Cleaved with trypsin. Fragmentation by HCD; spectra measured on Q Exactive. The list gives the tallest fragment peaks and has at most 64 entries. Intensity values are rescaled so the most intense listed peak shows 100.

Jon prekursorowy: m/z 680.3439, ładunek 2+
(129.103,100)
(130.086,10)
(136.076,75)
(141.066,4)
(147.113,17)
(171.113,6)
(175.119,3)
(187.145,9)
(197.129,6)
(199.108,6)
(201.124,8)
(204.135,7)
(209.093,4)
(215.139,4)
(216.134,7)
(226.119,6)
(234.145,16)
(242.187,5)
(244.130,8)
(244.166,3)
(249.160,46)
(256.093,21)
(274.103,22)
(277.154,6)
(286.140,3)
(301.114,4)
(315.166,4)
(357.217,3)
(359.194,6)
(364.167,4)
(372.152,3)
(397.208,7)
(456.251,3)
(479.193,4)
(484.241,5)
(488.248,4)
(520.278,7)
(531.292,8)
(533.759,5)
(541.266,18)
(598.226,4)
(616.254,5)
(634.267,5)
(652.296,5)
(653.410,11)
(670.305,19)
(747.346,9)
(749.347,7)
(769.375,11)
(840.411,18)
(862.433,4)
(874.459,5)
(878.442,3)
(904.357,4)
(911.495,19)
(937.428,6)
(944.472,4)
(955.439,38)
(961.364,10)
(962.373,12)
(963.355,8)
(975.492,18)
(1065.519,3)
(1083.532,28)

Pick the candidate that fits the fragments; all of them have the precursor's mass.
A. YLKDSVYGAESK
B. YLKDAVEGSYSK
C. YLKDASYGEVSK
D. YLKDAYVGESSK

YLKDAVEGSYSK, labeled B. Match counts for b and y ions: 7 for A, 12 for B, 8 for C and 8 for D.

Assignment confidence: 0.99
Peak identities:
y1 +K: 147.113
y2 +S: 234.145
y3 +Y: 397.208
y4 +S: 484.241
y5 +G: 541.266
y6 +E: 670.305
y7 +V: 769.375
y8 +A: 840.411
y9 +D: 955.439
y10 +K: 1083.532
b2 +YL: 277.154
b4 +KD: 520.278
y1-H2O: 129.103
y1-NH3: 130.086
y2-H2O: 216.134
y6-H2O: 652.296
y9-H2O: 937.428
y10-H2O: 1065.519
y10-NH3^2: 533.759
a2: 249.160
int. AV: 171.113
int. LK: 242.187
int. KD: 244.130
int. EGS-H2O: 256.093
int. EGS: 274.103
int. DAV: 286.140
int. KDA: 315.166
int. LKD: 357.217
Y immonium: 136.076